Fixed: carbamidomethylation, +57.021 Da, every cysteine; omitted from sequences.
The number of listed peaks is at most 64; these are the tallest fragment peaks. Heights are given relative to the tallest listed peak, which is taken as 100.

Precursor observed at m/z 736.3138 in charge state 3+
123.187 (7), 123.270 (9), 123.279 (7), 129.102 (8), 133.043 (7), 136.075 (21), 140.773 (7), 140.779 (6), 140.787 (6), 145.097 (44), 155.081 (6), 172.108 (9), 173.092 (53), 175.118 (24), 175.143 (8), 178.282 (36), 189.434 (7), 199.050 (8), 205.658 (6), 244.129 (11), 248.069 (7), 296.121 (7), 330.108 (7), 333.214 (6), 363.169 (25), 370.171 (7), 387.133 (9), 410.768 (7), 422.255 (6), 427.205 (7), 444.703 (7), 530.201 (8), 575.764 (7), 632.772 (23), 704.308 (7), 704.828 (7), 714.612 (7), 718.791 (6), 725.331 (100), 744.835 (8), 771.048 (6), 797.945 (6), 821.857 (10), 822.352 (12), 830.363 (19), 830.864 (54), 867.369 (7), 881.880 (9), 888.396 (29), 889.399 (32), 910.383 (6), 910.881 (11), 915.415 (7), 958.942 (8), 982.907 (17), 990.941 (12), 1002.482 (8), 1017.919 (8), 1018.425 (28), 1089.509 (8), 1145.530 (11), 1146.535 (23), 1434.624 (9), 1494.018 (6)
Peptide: TAAGSCPECQGSLYPSNHDR
Estimated probability: 90%
Modified residues: only the fixed ones; Precursor mass error: +1.3 ppm; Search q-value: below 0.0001; From protein: Leucine-rich repeats and immunoglobulin-like domains protein 1 (LRIG1, Q96JA1); Protein positions: 983-1002; Neutral mass: 2205.920 Da; Residues whose order the peaks leave open: T1-A2, G4-S5, P7-Q10, G11-L13, P15-N17, H18-D19
Fragment annotation:
123.187 7 ?
123.270 9 ?
123.279 7 ?
129.102 8 ?
133.043 7 imm. C(cam)
136.075 21 imm. Y
140.773 7 ?
140.779 6 ?
140.787 6 ?
145.097 44 a2
155.081 6 b2-18
172.108 9 ?
173.092 53 b2
175.118 24 y1
175.143 8 ?
178.282 36 ?
189.434 7 ?
199.050 8 ?
205.658 6 ?
244.129 11 b3
248.069 7 SC internal
296.121 7 ?
330.108 7 ?
333.214 6 ?
363.169 25 y6^2+
370.171 7 b5-18
387.133 9 CPE internal
410.768 7 ?
422.255 6 ?
427.205 7 y3
444.703 7 y7^2+
530.201 8 b6-18
575.764 7 ?
632.772 23 ?
704.308 7 ?
704.828 7 ?
714.612 7 ?
718.791 6 ?
725.331 100 y6
744.835 8 ?
771.048 6 ?
797.945 6 ?
821.857 10 y14-17^2+
822.352 12 y14-17^2+ isotope
830.363 19 y14^2+
830.864 54 ?
867.369 7 ?
881.880 9 ?
888.396 29 y7
889.399 32 ?
910.383 6 y15^2+
910.881 11 y15^2+ isotope
915.415 7 ?
958.942 8 ?
982.907 17 ?
990.941 12 ?
1002.482 8 ?
1017.919 8 y18^2+
1018.425 28 ?
1089.509 8 ?
1145.530 11 y10
1146.535 23 ?
1434.624 9 ?
1494.018 6 ?

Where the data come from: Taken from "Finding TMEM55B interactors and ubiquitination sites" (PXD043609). The biological source of the sample is Homo sapiens. Experimental condition: strain: U2OS; material: cells; genotype: overexpression of TMEM55B-GFP; extract: GFP immunoprecipitation, gel bands. Cleaved with trypsin. Precursors were fragmented using HCD; instrument: Orbitrap Fusion Lumos.